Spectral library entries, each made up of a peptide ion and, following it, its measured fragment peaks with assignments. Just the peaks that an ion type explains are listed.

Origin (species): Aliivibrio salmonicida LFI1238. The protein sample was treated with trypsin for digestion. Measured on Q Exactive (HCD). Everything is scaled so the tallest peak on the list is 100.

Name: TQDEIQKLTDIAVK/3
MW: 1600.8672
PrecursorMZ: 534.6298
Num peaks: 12
129.102 100 y(1)-H2O
130.086 29 y(1)-NH3
147.113 45 y(1)
230.113 21 b(2)
246.181 14 y(2)
317.218 8 y(3)
430.302 13 y(4)
646.377 18 y(6)
686.887 12 y(12)^2+
742.402 8 y(13)-NH3^2+
759.462 15 y(7)
887.556 10 y(8)
ID confidence: 99%

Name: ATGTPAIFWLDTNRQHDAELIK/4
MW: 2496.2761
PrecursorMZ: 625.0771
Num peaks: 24
173.092 77 b(2)
212.103 55 b(3)-H2O
260.196 36 y(2)
282.181 80 int(PAI)
313.150 16 b(4)-H2O
327.165 18 int(GTPA)
331.161 23 b(4)
373.280 33 y(3)
429.250 20 int(PAIF)
481.240 24 b(6)-H2O
502.323 17 y(4)
573.360 53 y(5)
594.324 19 b(7)-H2O
662.851 48 y(11)^2+
720.364 67 y(12)^2+
723.046 23 y(18)^3+
723.381 45 y(18)^3+ isotope
776.907 85 y(13)^2+
869.946 78 y(14)^2+
870.446 100 y(14)^2+ isotope
943.480 100 y(15)^2+
1000.022 52 y(16)^2+
1035.542 34 y(17)^2+
1084.067 22 y(18)^2+
ID confidence: 99%